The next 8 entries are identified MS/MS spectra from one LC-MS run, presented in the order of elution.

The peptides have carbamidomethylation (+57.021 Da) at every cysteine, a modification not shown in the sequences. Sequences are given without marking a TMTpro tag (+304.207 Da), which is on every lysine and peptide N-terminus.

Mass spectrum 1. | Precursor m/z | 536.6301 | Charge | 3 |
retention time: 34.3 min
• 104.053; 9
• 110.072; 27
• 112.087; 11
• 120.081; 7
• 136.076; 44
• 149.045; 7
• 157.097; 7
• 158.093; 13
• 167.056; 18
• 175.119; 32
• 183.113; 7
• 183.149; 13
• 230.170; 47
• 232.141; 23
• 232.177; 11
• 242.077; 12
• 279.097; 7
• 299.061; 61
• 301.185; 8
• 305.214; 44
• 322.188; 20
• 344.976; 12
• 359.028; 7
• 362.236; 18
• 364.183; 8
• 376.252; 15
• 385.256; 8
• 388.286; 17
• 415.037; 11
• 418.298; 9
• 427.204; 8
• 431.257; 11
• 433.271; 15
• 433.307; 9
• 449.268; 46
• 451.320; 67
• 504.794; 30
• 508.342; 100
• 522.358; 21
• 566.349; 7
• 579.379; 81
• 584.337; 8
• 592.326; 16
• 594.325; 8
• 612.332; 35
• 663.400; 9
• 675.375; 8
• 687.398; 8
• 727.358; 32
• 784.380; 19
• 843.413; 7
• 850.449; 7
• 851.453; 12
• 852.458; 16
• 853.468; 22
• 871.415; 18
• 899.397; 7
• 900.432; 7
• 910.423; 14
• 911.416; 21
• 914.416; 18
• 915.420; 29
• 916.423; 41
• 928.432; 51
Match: GSYDGSGVAGK at M+2 [99%]
Matched intensity: 47%
Annotation:
• 104.053; 9 "unassigned"
• 110.072; 27 "unassigned"
• 112.087; 11 "unassigned"
• 120.081; 7 "unassigned"
• 136.076; 44 "immonium Y"
• 149.045; 7 "unassigned"
• 157.097; 7 "int. GV"
• 158.093; 13 "unassigned"
• 167.056; 18 "unassigned"
• 175.119; 32 "unassigned"
• 183.113; 7 "unassigned"
• 183.149; 13 "unassigned"
• 230.170; 47 "unassigned"
• 232.141; 23 "unassigned"
• 232.177; 11 "unassigned"
• 242.077; 12 "unassigned"
• 279.097; 7 "int. YD"
• 299.061; 61 "unassigned"
• 301.185; 8 "unassigned"
• 305.214; 44 "intact tag"
• 322.188; 20 "unassigned"
• 344.976; 12 "unassigned"
• 359.028; 7 "unassigned"
• 362.236; 18 "b1"
• 364.183; 8 "unassigned"
• 376.252; 15 "unassigned"
• 385.256; 8 "unassigned"
• 388.286; 17 "unassigned"
• 415.037; 11 "unassigned"
• 418.298; 9 "unassigned"
• 427.204; 8 "unassigned"
• 431.257; 11 "b2-18"
• 433.271; 15 "unassigned"
• 433.307; 9 "y1-18"
• 449.268; 46 "b2"
• 451.320; 67 "y1"
• 504.794; 30 "unassigned"
• 508.342; 100 "y2"
• 522.358; 21 "unassigned"
• 566.349; 7 "unassigned"
• 579.379; 81 "y3"
• 584.337; 8 "a3"
• 592.326; 16 "unassigned"
• 594.325; 8 "b3-18"
• 612.332; 35 "b3"
• 663.400; 9 "unassigned"
• 675.375; 8 "unassigned"
• 687.398; 8 "unassigned"
• 727.358; 32 "b4"
• 784.380; 19 "b5"
• 843.413; 7 "a6"
• 850.449; 7 "unassigned"
• 851.453; 12 "unassigned"
• 852.458; 16 "unassigned"
• 853.468; 22 "unassigned"
• 871.415; 18 "b6"
• 899.397; 7 "unassigned"
• 900.432; 7 "unassigned"
• 910.423; 14 "b7-18"
• 911.416; 21 "unassigned"
• 914.416; 18 "unassigned"
• 915.420; 29 "unassigned"
• 916.423; 41 "unassigned"
• 928.432; 51 "b7"

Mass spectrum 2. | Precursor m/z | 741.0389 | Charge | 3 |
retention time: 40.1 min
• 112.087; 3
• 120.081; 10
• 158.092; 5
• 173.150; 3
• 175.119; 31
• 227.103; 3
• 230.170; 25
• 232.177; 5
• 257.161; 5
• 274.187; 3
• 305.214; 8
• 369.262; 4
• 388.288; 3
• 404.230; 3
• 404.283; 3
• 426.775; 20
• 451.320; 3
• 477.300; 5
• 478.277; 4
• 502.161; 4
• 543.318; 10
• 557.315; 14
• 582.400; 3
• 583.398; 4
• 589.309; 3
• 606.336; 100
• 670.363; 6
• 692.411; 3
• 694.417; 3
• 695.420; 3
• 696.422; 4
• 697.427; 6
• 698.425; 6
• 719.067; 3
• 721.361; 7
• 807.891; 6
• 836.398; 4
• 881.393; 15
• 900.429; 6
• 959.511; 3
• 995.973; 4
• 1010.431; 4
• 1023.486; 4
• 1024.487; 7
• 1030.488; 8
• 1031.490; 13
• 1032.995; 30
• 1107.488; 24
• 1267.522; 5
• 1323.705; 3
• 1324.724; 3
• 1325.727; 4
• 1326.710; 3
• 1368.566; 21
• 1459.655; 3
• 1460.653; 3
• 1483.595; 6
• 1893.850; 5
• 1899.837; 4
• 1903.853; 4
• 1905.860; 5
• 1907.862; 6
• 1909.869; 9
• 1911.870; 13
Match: KDTCPECDGAGFVR at M+1 [99%]
Matched intensity: 60%
Annotation:
• 112.087; 3 "immonium R-17"
• 120.081; 10 "immonium F"
• 158.092; 5 "y1-17"
• 173.150; 3 "unassigned"
• 175.119; 31 "y1"
• 227.103; 3 "int. PE"
• 230.170; 25 "unassigned"
• 232.177; 5 "unassigned"
• 257.161; 5 "y2-17"
• 274.187; 3 "y2"
• 305.214; 8 "intact tag"
• 369.262; 4 "b1^2+"
• 388.288; 3 "unassigned"
• 404.230; 3 "y3-17"
• 404.283; 3 "unassigned"
• 426.775; 20 "b2^2+"
• 451.320; 3 "unassigned"
• 477.300; 5 "b3^2+"
• 478.277; 4 "y4"
• 502.161; 4 "int. PECD"
• 543.318; 10 "unassigned"
• 557.315; 14 "b4^2+"
• 582.400; 3 "unassigned"
• 583.398; 4 "unassigned"
• 589.309; 3 "y6-17"
• 606.336; 100 "y6"
• 670.363; 6 "b6^2+"
• 692.411; 3 "unassigned"
• 694.417; 3 "unassigned"
• 695.420; 3 "unassigned"
• 696.422; 4 "unassigned"
• 697.427; 6 "unassigned"
• 698.425; 6 "unassigned"
• 719.067; 3 "unassigned"
• 721.361; 7 "y7"
• 807.891; 6 "b8^2+"
• 836.398; 4 "b9^2+"
• 881.393; 15 "y8"
• 900.429; 6 "b11^2+"
• 959.511; 3 "unassigned"
• 995.973; 4 "unassigned"
• 1010.431; 4 "y9"
• 1023.486; 4 "unassigned"
• 1024.487; 7 "unassigned"
• 1030.488; 8 "unassigned"
• 1031.490; 13 "unassigned"
• 1032.995; 30 "unassigned"
• 1107.488; 24 "y10"
• 1267.522; 5 "y11"
• 1323.705; 3 "unassigned"
• 1324.724; 3 "unassigned"
• 1325.727; 4 "unassigned"
• 1326.710; 3 "unassigned"
• 1368.566; 21 "y12"
• 1459.655; 3 "unassigned"
• 1460.653; 3 "unassigned"
• 1483.595; 6 "y13"
• 1893.850; 5 "unassigned"
• 1899.837; 4 "unassigned"
• 1903.853; 4 "unassigned"
• 1905.860; 5 "unassigned"
• 1907.862; 6 "unassigned"
• 1909.869; 9 "unassigned"
• 1911.870; 13 "unassigned"

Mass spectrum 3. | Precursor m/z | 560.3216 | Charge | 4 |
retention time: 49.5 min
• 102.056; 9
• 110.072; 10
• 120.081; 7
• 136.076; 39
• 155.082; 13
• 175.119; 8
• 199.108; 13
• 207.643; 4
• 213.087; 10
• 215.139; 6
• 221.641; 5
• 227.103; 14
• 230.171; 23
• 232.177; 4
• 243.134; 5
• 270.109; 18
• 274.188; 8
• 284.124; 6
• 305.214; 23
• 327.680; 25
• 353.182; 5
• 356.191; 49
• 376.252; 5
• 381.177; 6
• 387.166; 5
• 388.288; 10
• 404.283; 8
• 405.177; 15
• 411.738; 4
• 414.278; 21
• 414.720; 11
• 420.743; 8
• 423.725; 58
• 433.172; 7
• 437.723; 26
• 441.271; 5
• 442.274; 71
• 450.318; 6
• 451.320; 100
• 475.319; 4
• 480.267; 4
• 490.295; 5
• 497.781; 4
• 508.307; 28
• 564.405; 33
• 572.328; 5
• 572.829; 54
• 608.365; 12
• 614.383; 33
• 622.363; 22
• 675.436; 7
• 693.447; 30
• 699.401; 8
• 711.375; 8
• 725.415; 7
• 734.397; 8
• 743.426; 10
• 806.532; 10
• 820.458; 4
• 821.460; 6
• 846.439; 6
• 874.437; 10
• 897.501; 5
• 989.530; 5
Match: KYDEVPGPEYK at M+1 [99%]
Matched intensity: 37%
Annotation:
• 102.056; 9 "immonium E"
• 110.072; 10 "unassigned"
• 120.081; 7 "unassigned"
• 136.076; 39 "immonium Y"
• 155.082; 13 "unassigned"
• 175.119; 8 "unassigned"
• 199.108; 13 "unassigned"
• 207.643; 4 "unassigned"
• 213.087; 10 "unassigned"
• 215.139; 6 "unassigned"
• 221.641; 5 "unassigned"
• 227.103; 14 "unassigned"
• 230.171; 23 "unassigned"
• 232.177; 4 "unassigned"
• 243.134; 5 "unassigned"
• 270.109; 18 "unassigned"
• 274.188; 8 "unassigned"
• 284.124; 6 "int. GPE"
• 305.214; 23 "intact tag"
• 327.680; 25 "unassigned"
• 353.182; 5 "unassigned"
• 356.191; 49 "unassigned"
• 376.252; 5 "unassigned"
• 381.177; 6 "int. PGPE"
• 387.166; 5 "unassigned"
• 388.288; 10 "unassigned"
• 404.283; 8 "unassigned"
• 405.177; 15 "unassigned"
• 411.738; 4 "y4-18^2+"
• 414.278; 21 "unassigned"
• 414.720; 11 "unassigned"
• 420.743; 8 "y4^2+"
• 423.725; 58 "unassigned"
• 433.172; 7 "unassigned"
• 437.723; 26 "unassigned"
• 441.271; 5 "unassigned"
• 442.274; 71 "unassigned"
• 450.318; 6 "unassigned"
• 451.320; 100 "y1"
• 475.319; 4 "unassigned"
• 480.267; 4 "unassigned"
• 490.295; 5 "unassigned"
• 497.781; 4 "y6^2+"
• 508.307; 28 "b3^2+"
• 564.405; 33 "unassigned"
• 572.328; 5 "unassigned"
• 572.829; 54 "b4^2+"
• 608.365; 12 "unassigned"
• 614.383; 33 "y2"
• 622.363; 22 "b5^2+"
• 675.436; 7 "unassigned"
• 693.447; 30 "unassigned"
• 699.401; 8 "b7^2+"
• 711.375; 8 "unassigned"
• 725.415; 7 "y3-18"
• 734.397; 8 "unassigned"
• 743.426; 10 "y3"
• 806.532; 10 "unassigned"
• 820.458; 4 "unassigned"
• 821.460; 6 "unassigned"
• 846.439; 6 "unassigned"
• 874.437; 10 "unassigned"
• 897.501; 5 "y5"
• 989.530; 5 "unassigned"

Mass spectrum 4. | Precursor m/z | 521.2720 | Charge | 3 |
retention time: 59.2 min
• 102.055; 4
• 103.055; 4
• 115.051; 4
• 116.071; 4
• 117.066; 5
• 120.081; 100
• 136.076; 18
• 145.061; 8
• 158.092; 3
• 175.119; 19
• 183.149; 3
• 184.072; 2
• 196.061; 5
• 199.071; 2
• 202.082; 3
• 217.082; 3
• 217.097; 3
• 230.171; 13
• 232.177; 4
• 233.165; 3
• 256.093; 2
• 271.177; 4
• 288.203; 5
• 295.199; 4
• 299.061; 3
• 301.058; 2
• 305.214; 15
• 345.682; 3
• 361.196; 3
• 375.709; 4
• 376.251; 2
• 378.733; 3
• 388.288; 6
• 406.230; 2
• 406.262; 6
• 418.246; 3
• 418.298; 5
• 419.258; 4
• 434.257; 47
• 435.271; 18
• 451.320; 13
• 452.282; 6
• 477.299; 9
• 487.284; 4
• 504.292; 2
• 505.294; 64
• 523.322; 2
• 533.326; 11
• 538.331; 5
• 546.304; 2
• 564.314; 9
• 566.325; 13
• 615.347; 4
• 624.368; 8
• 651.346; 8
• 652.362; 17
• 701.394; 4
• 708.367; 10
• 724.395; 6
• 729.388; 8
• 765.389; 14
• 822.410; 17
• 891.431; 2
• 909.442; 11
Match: EAFSGGGSEFLR at M+1 [99%]
Matched intensity: 71%
Annotation:
• 102.055; 4 "immonium E"
• 103.055; 4 "unassigned"
• 115.051; 4 "int. GG"
• 116.071; 4 "unassigned"
• 117.066; 5 "int. SG-28"
• 120.081; 100 "immonium F"
• 136.076; 18 "unassigned"
• 145.061; 8 "int. SG"
• 158.092; 3 "y1-17"
• 175.119; 19 "y1"
• 183.149; 3 "unassigned"
• 184.072; 2 "int. SGG-18"
• 196.061; 5 "unassigned"
• 199.071; 2 "int. SE-18"
• 202.082; 3 "int. SGG"
• 217.082; 3 "int. SE"
• 217.097; 3 "unassigned"
• 230.171; 13 "unassigned"
• 232.177; 4 "unassigned"
• 233.165; 3 "unassigned"
• 256.093; 2 "unassigned"
• 271.177; 4 "y2-17"
• 288.203; 5 "y2"
• 295.199; 4 "unassigned"
• 299.061; 3 "unassigned"
• 301.058; 2 "unassigned"
• 305.214; 15 "intact tag"
• 345.682; 3 "y6-18^2+"
• 361.196; 3 "unassigned"
• 375.709; 4 "unassigned"
• 376.251; 2 "unassigned"
• 378.733; 3 "unassigned"
• 388.288; 6 "unassigned"
• 406.230; 2 "unassigned"
• 406.262; 6 "a1"
• 418.246; 3 "y3-17"
• 418.298; 5 "unassigned"
• 419.258; 4 "unassigned"
• 434.257; 47 "b1"
• 435.271; 18 "y3"
• 451.320; 13 "unassigned"
• 452.282; 6 "unassigned"
• 477.299; 9 "a2"
• 487.284; 4 "b2-18"
• 504.292; 2 "unassigned"
• 505.294; 64 "b2"
• 523.322; 2 "unassigned"
• 533.326; 11 "unassigned"
• 538.331; 5 "unassigned"
• 546.304; 2 "y4-18"
• 564.314; 9 "y4"
• 566.325; 13 "unassigned"
• 615.347; 4 "unassigned"
• 624.368; 8 "a3"
• 651.346; 8 "y5"
• 652.362; 17 "b3"
• 701.394; 4 "unassigned"
• 708.367; 10 "y6"
• 724.395; 6 "unassigned"
• 729.388; 8 "unassigned"
• 765.389; 14 "y7"
• 822.410; 17 "y8"
• 891.431; 2 "y9-18"
• 909.442; 11 "y9"

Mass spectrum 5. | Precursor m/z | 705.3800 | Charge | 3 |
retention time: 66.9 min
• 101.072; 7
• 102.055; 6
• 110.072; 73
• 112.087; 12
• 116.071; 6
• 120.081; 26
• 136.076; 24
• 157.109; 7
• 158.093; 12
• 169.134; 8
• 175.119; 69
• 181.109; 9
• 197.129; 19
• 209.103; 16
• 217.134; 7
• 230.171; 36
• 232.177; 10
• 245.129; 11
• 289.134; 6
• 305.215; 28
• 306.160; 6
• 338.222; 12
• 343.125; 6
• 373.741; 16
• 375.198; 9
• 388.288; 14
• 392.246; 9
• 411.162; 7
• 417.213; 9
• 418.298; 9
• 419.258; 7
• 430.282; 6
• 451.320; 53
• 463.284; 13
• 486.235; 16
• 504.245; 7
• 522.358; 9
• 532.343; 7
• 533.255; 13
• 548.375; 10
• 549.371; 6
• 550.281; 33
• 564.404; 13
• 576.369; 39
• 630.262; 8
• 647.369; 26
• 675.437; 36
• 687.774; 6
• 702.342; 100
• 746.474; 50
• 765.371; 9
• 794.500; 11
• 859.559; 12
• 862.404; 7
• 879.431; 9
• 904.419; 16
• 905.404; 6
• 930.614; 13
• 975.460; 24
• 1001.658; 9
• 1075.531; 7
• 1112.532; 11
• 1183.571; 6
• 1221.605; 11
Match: SALVALAAHASDPTEAER at M+1 [99%]
Matched intensity: 49%
Annotation:
• 101.072; 7 "unassigned"
• 102.055; 6 "immonium E"
• 110.072; 73 "immonium H"
• 112.087; 12 "immonium R-17"
• 116.071; 6 "unassigned"
• 120.081; 26 "unassigned"
• 136.076; 24 "unassigned"
• 157.109; 7 "y1-18"
• 158.093; 12 "y1-17"
• 169.134; 8 "unassigned"
• 175.119; 69 "y1"
• 181.109; 9 "int. AH-28"
• 197.129; 19 "unassigned"
• 209.103; 16 "int. AH"
• 217.134; 7 "unassigned"
• 230.171; 36 "unassigned"
• 232.177; 10 "unassigned"
• 245.129; 11 "unassigned"
• 289.134; 6 "unassigned"
• 305.215; 28 "intact tag"
• 306.160; 6 "unassigned"
• 338.222; 12 "unassigned"
• 343.125; 6 "unassigned"
• 373.741; 16 "unassigned"
• 375.198; 9 "y3"
• 388.288; 14 "unassigned"
• 392.246; 9 "b1"
• 411.162; 7 "int. HASD"
• 417.213; 9 "unassigned"
• 418.298; 9 "unassigned"
• 419.258; 7 "unassigned"
• 430.282; 6 "unassigned"
• 451.320; 53 "unassigned"
• 463.284; 13 "b2"
• 486.235; 16 "y4-18"
• 504.245; 7 "y4"
• 522.358; 9 "unassigned"
• 532.343; 7 "unassigned"
• 533.255; 13 "unassigned"
• 548.375; 10 "a3"
• 549.371; 6 "unassigned"
• 550.281; 33 "unassigned"
• 564.404; 13 "unassigned"
• 576.369; 39 "b3"
• 630.262; 8 "unassigned"
• 647.369; 26 "unassigned"
• 675.437; 36 "b4"
• 687.774; 6 "unassigned"
• 702.342; 100 "y6"
• 746.474; 50 "b5"
• 765.371; 9 "unassigned"
• 794.500; 11 "unassigned"
• 859.559; 12 "b6"
• 862.404; 7 "unassigned"
• 879.431; 9 "unassigned"
• 904.419; 16 "unassigned"
• 905.404; 6 "unassigned"
• 930.614; 13 "unassigned"
• 975.460; 24 "unassigned"
• 1001.658; 9 "unassigned"
• 1075.531; 7 "unassigned"
• 1112.532; 11 "unassigned"
• 1183.571; 6 "unassigned"
• 1221.605; 11 "unassigned"

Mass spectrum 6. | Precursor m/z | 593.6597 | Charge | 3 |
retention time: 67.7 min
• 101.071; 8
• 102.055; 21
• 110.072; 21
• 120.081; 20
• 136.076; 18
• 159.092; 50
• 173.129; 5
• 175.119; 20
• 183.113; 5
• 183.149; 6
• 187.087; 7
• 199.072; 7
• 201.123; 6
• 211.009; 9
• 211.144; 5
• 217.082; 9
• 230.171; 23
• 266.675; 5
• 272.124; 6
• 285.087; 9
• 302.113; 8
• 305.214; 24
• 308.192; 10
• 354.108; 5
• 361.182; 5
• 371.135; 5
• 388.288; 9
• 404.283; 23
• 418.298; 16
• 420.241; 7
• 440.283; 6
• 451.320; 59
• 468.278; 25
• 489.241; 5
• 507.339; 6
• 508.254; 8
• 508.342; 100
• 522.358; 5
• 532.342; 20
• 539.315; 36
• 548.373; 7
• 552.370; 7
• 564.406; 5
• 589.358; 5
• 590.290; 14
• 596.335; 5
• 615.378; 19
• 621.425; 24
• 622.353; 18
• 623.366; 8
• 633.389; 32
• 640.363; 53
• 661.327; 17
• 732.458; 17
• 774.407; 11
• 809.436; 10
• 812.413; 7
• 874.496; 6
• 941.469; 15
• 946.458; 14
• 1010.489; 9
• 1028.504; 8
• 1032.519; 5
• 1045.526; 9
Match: YATWDSELGK at M+1 [99%]
Matched intensity: 52%
Annotation:
• 101.071; 8 "unassigned"
• 102.055; 21 "immonium E"
• 110.072; 21 "unassigned"
• 120.081; 20 "unassigned"
• 136.076; 18 "immonium Y"
• 159.092; 50 "immonium W"
• 173.129; 5 "unassigned"
• 175.119; 20 "unassigned"
• 183.113; 5 "unassigned"
• 183.149; 6 "unassigned"
• 187.087; 7 "unassigned"
• 199.072; 7 "int. SE-18"
• 201.123; 6 "unassigned"
• 211.009; 9 "unassigned"
• 211.144; 5 "unassigned"
• 217.082; 9 "int. SE"
• 230.171; 23 "unassigned"
• 266.675; 5 "unassigned"
• 272.124; 6 "unassigned"
• 285.087; 9 "unassigned"
• 302.113; 8 "int. WD"
• 305.214; 24 "intact tag"
• 308.192; 10 "unassigned"
• 354.108; 5 "unassigned"
• 361.182; 5 "unassigned"
• 371.135; 5 "unassigned"
• 388.288; 9 "unassigned"
• 404.283; 23 "unassigned"
• 418.298; 16 "unassigned"
• 420.241; 7 "unassigned"
• 440.283; 6 "a1"
• 451.320; 59 "y1"
• 468.278; 25 "b1"
• 489.241; 5 "unassigned"
• 507.339; 6 "unassigned"
• 508.254; 8 "unassigned"
• 508.342; 100 "y2"
• 522.358; 5 "unassigned"
• 532.342; 20 "unassigned"
• 539.315; 36 "b2"
• 548.373; 7 "unassigned"
• 552.370; 7 "unassigned"
• 564.406; 5 "unassigned"
• 589.358; 5 "unassigned"
• 590.290; 14 "unassigned"
• 596.335; 5 "unassigned"
• 615.378; 19 "unassigned"
• 621.425; 24 "y3"
• 622.353; 18 "b3-18"
• 623.366; 8 "unassigned"
• 633.389; 32 "unassigned"
• 640.363; 53 "b3"
• 661.327; 17 "unassigned"
• 732.458; 17 "y4-18"
• 774.407; 11 "unassigned"
• 809.436; 10 "unassigned"
• 812.413; 7 "unassigned"
• 874.496; 6 "unassigned"
• 941.469; 15 "b5"
• 946.458; 14 "unassigned"
• 1010.489; 9 "b6-18"
• 1028.504; 8 "b6"
• 1032.519; 5 "unassigned"
• 1045.526; 9 "unassigned"

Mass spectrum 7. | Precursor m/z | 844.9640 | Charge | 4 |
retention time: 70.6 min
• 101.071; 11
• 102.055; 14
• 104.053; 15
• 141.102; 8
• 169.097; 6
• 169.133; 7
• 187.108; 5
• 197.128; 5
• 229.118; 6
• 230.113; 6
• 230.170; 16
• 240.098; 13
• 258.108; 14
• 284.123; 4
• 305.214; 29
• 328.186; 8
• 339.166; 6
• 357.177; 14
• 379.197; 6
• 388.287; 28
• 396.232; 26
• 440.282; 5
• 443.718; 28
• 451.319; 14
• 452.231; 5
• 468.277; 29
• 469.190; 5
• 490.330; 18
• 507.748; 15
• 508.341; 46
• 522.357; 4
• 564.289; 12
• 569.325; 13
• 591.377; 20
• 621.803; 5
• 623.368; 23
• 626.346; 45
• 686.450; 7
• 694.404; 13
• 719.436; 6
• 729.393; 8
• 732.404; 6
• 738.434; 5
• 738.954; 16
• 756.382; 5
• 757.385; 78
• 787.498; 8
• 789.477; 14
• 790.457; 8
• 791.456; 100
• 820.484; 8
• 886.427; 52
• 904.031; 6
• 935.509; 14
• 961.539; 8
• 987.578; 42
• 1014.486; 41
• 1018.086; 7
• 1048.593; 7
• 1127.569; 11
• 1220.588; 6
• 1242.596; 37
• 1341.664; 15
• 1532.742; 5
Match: YTGMEQLDVIDTQTGKPVPADGK at M+1 [99%]
Matched intensity: 81%
Annotation:
• 101.071; 11 "immonium Q"
• 102.055; 14 "immonium E"
• 104.053; 15 "immonium M"
• 141.102; 8 "int. PA-28"
• 169.097; 6 "int. PA"
• 169.133; 7 "int. PV-28"
• 187.108; 5 "unassigned"
• 197.128; 5 "int. PV"
• 229.118; 6 "int. LD"
• 230.113; 6 "int. TQ"
• 230.170; 16 "unassigned"
• 240.098; 13 "int. EQ-18"
• 258.108; 14 "int. EQ"
• 284.123; 4 "int. PAD"
• 305.214; 29 "intact tag"
• 328.186; 8 "int. LDV"
• 339.166; 6 "unassigned"
• 357.177; 14 "int. QLD"
• 379.197; 6 "unassigned"
• 388.287; 28 "unassigned"
• 396.232; 26 "y5^2+"
• 440.282; 5 "a1"
• 443.718; 28 "unassigned"
• 451.319; 14 "y1"
• 452.231; 5 "unassigned"
• 468.277; 29 "b1"
• 469.190; 5 "unassigned"
• 490.330; 18 "y2-18"
• 507.748; 15 "unassigned"
• 508.341; 46 "y2"
• 522.357; 4 "unassigned"
• 564.289; 12 "unassigned"
• 569.325; 13 "b2"
• 591.377; 20 "int. TGK"
• 621.803; 5 "unassigned"
• 623.368; 23 "y3"
• 626.346; 45 "b3"
• 686.450; 7 "int. GKPV"
• 694.404; 13 "y4"
• 719.436; 6 "int. QTGK"
• 729.393; 8 "a4"
• 732.404; 6 "unassigned"
• 738.434; 5 "unassigned"
• 738.954; 16 "y9^2+"
• 756.382; 5 "unassigned"
• 757.385; 78 "b4"
• 787.498; 8 "unassigned"
• 789.477; 14 "y10^2+"
• 790.457; 8 "unassigned"
• 791.456; 100 "y5"
• 820.484; 8 "unassigned"
• 886.427; 52 "b5"
• 904.031; 6 "y12^2+"
• 935.509; 14 "unassigned"
• 961.539; 8 "y13^2+"
• 987.578; 42 "y7"
• 1014.486; 41 "b6"
• 1018.086; 7 "y14^2+"
• 1048.593; 7 "unassigned"
• 1127.569; 11 "b7"
• 1220.588; 6 "unassigned"
• 1242.596; 37 "b8"
• 1341.664; 15 "b9"
• 1532.742; 5 "unassigned"

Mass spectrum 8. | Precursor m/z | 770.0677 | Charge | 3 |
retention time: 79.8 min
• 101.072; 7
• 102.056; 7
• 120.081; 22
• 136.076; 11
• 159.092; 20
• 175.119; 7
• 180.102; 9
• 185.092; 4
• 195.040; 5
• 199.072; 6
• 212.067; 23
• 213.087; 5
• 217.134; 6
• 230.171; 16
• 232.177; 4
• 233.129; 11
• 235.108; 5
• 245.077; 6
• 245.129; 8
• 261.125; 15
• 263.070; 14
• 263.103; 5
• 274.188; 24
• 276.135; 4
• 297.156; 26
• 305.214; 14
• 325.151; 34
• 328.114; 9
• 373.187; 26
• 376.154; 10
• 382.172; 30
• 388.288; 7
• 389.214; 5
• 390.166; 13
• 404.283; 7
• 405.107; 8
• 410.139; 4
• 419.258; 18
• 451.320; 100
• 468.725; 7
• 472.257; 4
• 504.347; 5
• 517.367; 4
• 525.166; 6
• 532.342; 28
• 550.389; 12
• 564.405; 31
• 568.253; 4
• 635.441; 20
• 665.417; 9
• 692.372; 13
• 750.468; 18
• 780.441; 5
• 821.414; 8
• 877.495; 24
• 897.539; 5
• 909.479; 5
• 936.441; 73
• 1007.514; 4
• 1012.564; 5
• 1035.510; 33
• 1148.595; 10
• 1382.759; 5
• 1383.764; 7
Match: NICEDVLM(ox)DFDALK at M+1 [99%]
Matched intensity: 54%
Annotation:
• 101.072; 7 "unassigned"
• 102.056; 7 "immonium E"
• 120.081; 22 "immonium F"
• 136.076; 11 "unassigned"
• 159.092; 20 "unassigned"
• 175.119; 7 "unassigned"
• 180.102; 9 "unassigned"
• 185.092; 4 "unassigned"
• 195.040; 5 "unassigned"
• 199.072; 6 "unassigned"
• 212.067; 23 "unassigned"
• 213.087; 5 "unassigned"
• 217.134; 6 "unassigned"
• 230.171; 16 "unassigned"
• 232.177; 4 "unassigned"
• 233.129; 11 "unassigned"
• 235.108; 5 "int. DF-28"
• 245.077; 6 "int. ED"
• 245.129; 8 "unassigned"
• 261.125; 15 "int. LM(ox)"
• 263.070; 14 "int. M(ox)D"
• 263.103; 5 "int. DF"
• 274.188; 24 "unassigned"
• 276.135; 4 "unassigned"
• 297.156; 26 "unassigned"
• 305.214; 14 "intact tag"
• 325.151; 34 "unassigned"
• 328.114; 9 "unassigned"
• 373.187; 26 "unassigned"
• 376.154; 10 "int. LM(ox)D"
• 382.172; 30 "unassigned"
• 388.288; 7 "unassigned"
• 389.214; 5 "unassigned"
• 390.166; 13 "unassigned"
• 404.283; 7 "unassigned"
• 405.107; 8 "int. CED"
• 410.139; 4 "int. M(ox)DF"
• 419.258; 18 "b1"
• 451.320; 100 "y1"
• 468.725; 7 "unassigned"
• 472.257; 4 "unassigned"
• 504.347; 5 "a2"
• 517.367; 4 "unassigned"
• 525.166; 6 "int. M(ox)DFD"
• 532.342; 28 "b2"
• 550.389; 12 "unassigned"
• 564.405; 31 "y2"
• 568.253; 4 "unassigned"
• 635.441; 20 "y3"
• 665.417; 9 "unassigned"
• 692.372; 13 "b3"
• 750.468; 18 "y4"
• 780.441; 5 "unassigned"
• 821.414; 8 "b4"
• 877.495; 24 "unassigned"
• 897.539; 5 "y5"
• 909.479; 5 "unassigned"
• 936.441; 73 "b5"
• 1007.514; 4 "a6"
• 1012.564; 5 "y6"
• 1035.510; 33 "b6"
• 1148.595; 10 "b7"
• 1382.759; 5 "unassigned"
• 1383.764; 7 "unassigned"

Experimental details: The specimen is from Arabidopsis thaliana. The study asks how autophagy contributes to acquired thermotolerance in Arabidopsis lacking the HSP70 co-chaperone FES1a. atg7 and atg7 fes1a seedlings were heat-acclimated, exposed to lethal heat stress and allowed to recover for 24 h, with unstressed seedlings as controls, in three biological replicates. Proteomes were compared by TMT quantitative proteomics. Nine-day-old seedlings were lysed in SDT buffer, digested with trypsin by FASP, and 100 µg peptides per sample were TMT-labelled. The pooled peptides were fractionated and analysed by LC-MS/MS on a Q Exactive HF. Recorded for this sample: material: seedlings; medium: MS solid medium. Digestion of the proteins employed trypsin. These are HCD spectra acquired on Q Exactive HF.